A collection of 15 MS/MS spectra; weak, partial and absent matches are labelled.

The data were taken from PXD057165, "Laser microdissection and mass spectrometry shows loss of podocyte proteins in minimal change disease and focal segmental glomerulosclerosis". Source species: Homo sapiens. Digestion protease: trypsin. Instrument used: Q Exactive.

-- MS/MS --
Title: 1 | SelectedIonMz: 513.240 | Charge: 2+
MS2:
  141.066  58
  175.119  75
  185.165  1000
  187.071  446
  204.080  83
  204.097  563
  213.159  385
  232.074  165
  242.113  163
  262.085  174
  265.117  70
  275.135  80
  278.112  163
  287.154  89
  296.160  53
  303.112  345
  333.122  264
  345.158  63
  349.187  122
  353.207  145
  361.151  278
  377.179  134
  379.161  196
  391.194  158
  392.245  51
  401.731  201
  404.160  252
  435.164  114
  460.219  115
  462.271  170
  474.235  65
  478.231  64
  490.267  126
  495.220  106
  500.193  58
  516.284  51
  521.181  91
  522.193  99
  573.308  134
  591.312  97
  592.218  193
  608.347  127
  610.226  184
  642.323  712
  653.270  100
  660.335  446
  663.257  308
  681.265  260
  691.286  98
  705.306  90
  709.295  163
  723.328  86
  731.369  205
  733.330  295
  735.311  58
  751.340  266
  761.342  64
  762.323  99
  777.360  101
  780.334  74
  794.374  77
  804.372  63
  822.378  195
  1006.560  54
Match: unassigned

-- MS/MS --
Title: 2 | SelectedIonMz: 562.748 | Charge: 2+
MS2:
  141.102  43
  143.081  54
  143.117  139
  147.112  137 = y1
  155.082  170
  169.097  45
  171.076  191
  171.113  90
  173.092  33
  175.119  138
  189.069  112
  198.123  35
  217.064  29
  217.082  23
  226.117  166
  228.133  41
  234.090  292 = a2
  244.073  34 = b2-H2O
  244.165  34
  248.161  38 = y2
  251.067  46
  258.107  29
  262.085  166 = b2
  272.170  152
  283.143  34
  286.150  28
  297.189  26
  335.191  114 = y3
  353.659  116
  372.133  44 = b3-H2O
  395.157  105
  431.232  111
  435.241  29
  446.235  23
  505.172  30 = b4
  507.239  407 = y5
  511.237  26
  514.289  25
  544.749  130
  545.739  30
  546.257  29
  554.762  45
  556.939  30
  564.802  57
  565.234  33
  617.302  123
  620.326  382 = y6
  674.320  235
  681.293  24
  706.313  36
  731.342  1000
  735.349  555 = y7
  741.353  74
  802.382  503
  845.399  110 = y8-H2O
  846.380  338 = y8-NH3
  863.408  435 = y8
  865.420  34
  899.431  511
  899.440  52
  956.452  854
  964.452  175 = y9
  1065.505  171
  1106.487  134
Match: C[Carbamidomethyl]TQDLGN[Deamidated]STK
Confidence: 0.95
Also possible: none
Modifications: carbamidomethylation on C1 and deamidation on N7 | Molecular formula: C43H73N13O20S | Intensity explained: 34% | Source protein: Talin-1 (TLN1, Q9Y490) | Stretches of unproven order: G6-N7

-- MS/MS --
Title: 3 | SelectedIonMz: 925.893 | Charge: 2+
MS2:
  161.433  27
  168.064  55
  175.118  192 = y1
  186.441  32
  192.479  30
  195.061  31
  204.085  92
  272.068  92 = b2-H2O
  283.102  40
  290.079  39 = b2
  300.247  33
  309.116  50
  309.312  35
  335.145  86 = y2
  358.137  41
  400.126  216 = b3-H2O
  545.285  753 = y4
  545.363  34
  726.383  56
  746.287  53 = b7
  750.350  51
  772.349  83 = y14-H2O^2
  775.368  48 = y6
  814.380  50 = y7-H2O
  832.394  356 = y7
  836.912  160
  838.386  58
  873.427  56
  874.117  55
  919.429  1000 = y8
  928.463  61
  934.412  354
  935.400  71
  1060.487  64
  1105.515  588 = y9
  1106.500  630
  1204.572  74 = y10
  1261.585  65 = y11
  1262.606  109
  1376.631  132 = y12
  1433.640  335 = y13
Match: EC[Carbamidomethyl]QGN[Deamidated]GVWSGTEPIC[Carbamidomethyl]R
Confidence: 0.99
Also possible: none
Modifications: carbamidomethylation on C2, deamidation on N5 and carbamidomethylation on C15 | Molecular formula: C75H115N23O28S2 | Intensity explained: 65% | Source protein: Complement C2 (C2, P06681) | Stretches of unproven order: E1-C2, T11-E12, P13-I14

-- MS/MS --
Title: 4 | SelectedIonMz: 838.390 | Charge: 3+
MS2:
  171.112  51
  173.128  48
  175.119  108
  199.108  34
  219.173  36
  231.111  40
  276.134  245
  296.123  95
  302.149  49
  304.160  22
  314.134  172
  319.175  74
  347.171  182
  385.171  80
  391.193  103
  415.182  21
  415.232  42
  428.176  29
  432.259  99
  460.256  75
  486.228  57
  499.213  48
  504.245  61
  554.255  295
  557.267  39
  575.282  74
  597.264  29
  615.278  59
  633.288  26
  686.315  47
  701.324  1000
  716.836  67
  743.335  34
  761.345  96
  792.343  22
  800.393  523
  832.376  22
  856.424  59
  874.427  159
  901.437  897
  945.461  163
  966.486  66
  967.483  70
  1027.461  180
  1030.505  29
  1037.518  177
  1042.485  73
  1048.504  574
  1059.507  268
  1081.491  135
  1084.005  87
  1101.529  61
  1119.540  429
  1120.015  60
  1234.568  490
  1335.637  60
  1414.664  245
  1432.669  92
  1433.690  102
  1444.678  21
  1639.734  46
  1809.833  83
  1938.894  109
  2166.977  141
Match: no reliable match

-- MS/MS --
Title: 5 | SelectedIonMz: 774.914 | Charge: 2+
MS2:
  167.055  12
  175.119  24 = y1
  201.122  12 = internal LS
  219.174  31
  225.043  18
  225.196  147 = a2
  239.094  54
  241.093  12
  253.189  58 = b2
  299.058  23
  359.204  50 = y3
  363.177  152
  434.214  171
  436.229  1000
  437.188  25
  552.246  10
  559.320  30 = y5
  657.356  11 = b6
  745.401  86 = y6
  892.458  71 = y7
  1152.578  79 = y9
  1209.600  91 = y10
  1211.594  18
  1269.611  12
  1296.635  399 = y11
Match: [Delta:H(2)C(2)]-LLSGPYFWSLPSR
Confidence: 0.85
Also possible: none
Modifications: an acetaldehyde adduct on the N-terminus | Intensity explained: 41% | Source protein: Basement membrane-specific heparan sulfate proteoglycan core protein (HSPG2, P98160) | Stretches of unproven order: L1-L2, P5-Y6, S9-L10, P11-S12

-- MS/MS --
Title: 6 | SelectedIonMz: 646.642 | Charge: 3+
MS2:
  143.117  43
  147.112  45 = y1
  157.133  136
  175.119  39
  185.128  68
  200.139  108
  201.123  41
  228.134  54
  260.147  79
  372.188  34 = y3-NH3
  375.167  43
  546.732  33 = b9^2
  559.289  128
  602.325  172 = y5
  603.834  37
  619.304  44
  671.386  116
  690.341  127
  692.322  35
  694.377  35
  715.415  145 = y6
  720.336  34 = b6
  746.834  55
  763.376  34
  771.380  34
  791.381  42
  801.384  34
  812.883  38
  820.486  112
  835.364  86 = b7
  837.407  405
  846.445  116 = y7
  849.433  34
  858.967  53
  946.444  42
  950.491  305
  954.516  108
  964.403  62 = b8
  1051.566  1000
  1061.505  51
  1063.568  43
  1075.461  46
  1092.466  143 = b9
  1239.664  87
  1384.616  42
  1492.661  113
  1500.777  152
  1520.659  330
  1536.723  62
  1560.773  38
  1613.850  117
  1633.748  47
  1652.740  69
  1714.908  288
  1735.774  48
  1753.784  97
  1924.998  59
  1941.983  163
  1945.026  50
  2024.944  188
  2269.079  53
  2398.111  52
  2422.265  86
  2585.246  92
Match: MSMK[Methyl]EVDEQMLNVQNK
Confidence: 0.30
Also possible: MSMKE[Methyl]VDEQMLNVQNK 0.05
The peaks do not settle the modification site.

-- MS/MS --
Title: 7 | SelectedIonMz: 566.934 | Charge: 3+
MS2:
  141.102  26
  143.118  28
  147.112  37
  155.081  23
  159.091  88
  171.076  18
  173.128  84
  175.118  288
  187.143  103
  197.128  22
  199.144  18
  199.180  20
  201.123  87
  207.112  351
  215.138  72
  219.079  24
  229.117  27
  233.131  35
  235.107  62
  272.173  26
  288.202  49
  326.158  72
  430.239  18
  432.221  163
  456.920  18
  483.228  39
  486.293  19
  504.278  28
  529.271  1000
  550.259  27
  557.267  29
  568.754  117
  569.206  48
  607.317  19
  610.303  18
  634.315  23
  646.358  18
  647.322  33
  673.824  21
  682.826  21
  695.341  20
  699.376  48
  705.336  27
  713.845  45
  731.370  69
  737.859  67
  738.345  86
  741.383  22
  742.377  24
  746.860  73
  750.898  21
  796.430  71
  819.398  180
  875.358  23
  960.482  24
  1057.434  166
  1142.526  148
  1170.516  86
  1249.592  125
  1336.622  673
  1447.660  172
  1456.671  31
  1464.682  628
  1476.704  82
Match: none found

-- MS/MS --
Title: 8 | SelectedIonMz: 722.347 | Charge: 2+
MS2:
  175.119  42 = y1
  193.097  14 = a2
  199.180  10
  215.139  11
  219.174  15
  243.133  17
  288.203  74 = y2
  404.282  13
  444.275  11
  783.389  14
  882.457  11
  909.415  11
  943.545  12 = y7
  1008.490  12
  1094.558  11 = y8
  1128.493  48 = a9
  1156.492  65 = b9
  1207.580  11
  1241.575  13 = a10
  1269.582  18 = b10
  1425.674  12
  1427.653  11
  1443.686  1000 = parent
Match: GYEEWLLNEIR with a sodium ion in place of a proton (+21.982 Da); the site is not settled
Confidence: 0.40
Also possible: none

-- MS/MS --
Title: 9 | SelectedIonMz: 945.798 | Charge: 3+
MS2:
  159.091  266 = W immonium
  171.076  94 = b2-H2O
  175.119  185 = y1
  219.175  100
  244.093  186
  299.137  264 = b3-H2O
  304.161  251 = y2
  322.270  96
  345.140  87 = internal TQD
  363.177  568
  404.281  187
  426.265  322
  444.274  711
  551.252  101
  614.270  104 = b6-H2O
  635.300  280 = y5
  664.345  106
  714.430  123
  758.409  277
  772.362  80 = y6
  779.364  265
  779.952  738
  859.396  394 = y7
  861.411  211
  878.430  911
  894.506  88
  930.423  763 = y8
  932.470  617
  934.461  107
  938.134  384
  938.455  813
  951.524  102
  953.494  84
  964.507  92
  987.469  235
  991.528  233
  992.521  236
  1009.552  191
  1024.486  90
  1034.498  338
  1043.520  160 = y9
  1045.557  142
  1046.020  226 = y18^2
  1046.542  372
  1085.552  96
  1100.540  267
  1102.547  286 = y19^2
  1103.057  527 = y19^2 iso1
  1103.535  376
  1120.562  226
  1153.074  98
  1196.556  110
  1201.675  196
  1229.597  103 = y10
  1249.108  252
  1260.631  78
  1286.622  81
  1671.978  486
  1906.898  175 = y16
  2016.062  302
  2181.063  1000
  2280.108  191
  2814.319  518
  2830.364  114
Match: STQDTVIALD[Carbamidomethyl]ALSAYWIASHTTEER
Confidence: 0.35
Also possible: none

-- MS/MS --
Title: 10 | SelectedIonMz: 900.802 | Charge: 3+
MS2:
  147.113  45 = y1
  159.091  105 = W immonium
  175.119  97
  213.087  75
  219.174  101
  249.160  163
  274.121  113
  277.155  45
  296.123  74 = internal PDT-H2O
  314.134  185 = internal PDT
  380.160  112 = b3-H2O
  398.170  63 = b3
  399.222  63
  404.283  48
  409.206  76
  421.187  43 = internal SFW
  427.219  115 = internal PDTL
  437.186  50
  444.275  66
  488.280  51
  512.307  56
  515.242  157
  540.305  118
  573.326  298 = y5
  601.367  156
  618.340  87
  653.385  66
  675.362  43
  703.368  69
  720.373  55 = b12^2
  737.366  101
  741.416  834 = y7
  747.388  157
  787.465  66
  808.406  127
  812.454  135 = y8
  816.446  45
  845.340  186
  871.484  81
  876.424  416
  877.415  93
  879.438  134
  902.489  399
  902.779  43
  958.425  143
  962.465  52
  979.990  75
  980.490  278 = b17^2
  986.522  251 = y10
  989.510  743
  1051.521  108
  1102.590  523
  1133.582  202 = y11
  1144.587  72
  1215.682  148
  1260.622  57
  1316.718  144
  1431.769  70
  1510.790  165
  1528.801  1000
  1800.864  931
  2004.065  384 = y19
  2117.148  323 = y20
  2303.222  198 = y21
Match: YSFWLTTVK[Methyl]ADLQFSSAPAPDTLK
Confidence: 0.30
Also possible: YSFWLTTVKAD[Methyl]LQFSSAPAPDTLK 0.05
The peaks do not settle the modification site.

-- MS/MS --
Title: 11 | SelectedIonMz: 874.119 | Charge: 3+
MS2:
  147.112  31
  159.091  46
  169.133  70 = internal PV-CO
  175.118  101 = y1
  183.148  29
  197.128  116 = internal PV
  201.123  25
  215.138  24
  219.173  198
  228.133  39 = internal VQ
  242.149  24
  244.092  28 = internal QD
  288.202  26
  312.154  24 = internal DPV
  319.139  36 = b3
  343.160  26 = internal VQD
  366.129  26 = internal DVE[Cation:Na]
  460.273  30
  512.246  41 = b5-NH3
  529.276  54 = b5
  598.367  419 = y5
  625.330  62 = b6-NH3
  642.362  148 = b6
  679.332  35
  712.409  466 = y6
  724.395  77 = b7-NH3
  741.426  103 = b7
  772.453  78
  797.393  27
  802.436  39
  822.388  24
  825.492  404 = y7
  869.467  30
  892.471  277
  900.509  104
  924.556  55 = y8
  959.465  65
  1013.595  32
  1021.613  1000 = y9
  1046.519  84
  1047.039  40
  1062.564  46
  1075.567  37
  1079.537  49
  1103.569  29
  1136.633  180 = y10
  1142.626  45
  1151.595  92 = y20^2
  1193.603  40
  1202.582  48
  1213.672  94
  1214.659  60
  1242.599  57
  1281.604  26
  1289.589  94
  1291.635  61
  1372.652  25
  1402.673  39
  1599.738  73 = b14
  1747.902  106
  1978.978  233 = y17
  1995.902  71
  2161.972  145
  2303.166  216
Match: FGNPLLVQDVESYDPVLNPVLNR with a sodium ion in place of a proton (+21.982 Da) (unlocalised)
Confidence: 0.90
Also possible: none
Source protein: Cytoplasmic dynein 1 heavy chain 1 (DYNC1H1, Q14204)

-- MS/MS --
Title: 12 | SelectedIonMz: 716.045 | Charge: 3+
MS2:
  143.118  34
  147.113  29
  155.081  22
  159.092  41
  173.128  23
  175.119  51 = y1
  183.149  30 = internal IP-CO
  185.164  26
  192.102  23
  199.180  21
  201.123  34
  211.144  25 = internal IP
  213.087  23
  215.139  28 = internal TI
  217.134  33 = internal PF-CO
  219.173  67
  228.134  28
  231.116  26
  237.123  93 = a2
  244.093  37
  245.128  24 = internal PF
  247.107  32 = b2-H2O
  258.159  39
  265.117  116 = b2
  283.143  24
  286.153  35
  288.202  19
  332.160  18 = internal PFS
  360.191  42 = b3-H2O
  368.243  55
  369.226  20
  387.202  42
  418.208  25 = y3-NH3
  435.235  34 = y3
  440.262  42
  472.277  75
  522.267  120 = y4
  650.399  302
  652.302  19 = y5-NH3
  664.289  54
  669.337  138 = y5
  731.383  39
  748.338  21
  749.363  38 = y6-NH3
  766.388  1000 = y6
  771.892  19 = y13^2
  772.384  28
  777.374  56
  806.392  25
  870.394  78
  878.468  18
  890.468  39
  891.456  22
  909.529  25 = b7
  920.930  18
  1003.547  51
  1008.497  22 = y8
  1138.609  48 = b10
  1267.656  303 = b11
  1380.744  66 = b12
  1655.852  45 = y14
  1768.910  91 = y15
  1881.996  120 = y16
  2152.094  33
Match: YTILIK[Methyl]YGGDEIPFSPYR
Confidence: 0.80
Also possible: YTILIKYGGD[Methyl]EIPFSPYR 0.05
The peaks do not settle the modification site.
Source protein: Filamin-A (FLNA, P21333)

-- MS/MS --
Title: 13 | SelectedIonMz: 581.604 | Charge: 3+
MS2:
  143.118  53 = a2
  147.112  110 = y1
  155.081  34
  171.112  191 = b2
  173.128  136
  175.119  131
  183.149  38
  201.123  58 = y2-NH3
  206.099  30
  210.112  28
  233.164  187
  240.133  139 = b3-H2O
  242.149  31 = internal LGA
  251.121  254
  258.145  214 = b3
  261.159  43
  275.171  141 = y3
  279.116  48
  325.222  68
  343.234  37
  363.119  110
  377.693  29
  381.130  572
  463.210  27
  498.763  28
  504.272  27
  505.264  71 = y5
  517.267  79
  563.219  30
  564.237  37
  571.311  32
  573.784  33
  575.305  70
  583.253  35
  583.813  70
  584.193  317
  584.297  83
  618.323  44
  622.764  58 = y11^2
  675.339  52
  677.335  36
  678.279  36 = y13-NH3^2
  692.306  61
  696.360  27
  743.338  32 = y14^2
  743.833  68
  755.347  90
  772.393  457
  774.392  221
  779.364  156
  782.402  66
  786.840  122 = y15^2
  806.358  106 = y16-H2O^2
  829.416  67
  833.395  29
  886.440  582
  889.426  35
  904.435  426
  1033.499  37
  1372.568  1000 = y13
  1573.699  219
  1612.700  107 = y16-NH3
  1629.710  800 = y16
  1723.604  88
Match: LGSLGAAC[Carbamidomethyl]EQTQTEGAK with a sodium ion in place of a proton (+21.982 Da) (unlocalised)
Confidence: 0.90
Also possible: none
Source protein: Complement component C8 alpha chain (C8A, P07357)

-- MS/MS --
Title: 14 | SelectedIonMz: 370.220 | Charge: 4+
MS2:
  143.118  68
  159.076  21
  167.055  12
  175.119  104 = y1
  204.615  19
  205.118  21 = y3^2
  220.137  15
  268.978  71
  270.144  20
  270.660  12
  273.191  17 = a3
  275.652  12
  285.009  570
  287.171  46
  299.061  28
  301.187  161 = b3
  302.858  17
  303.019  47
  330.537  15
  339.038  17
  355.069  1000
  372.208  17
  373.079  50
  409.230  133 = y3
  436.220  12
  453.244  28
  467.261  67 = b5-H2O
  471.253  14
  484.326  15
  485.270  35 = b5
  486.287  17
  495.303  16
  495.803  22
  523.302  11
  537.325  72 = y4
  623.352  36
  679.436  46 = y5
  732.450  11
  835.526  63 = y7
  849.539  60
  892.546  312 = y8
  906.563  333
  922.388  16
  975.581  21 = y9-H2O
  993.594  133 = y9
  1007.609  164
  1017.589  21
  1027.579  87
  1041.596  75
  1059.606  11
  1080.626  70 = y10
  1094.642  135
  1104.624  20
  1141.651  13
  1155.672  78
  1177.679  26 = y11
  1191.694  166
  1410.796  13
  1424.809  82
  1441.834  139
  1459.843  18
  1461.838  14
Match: K[Methyl]SAPSTGGVK[Methyl]KPHR
Confidence: 0.85
Also possible: none
Modifications: methylation on K1 and methylation on K10 | Molecular formula: C64H112N22O18 | Intensity explained: 26% | Source protein: Histone H3.3 (H3-3A, P84243) | Stretches of unproven order: K1-A3, G8-V9, P12-H13

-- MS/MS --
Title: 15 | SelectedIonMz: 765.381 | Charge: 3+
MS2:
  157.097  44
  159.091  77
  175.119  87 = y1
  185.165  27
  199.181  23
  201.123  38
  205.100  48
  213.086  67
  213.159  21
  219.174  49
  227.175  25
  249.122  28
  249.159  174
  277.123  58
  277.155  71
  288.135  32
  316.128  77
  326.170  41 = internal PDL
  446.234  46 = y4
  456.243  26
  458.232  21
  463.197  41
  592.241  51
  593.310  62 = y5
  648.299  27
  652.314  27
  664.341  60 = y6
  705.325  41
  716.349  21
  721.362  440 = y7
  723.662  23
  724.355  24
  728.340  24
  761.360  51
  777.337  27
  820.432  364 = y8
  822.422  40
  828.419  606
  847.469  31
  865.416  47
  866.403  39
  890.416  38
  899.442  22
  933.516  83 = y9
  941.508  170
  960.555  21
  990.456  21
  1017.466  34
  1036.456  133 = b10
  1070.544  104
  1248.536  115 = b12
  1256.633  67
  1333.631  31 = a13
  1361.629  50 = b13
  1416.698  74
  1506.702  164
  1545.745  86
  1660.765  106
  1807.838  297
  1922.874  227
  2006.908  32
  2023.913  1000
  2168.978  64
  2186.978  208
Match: GATDIDKN[Deamidated]GYPDLIVGAFGVDR
Confidence: 0.75
Also possible: none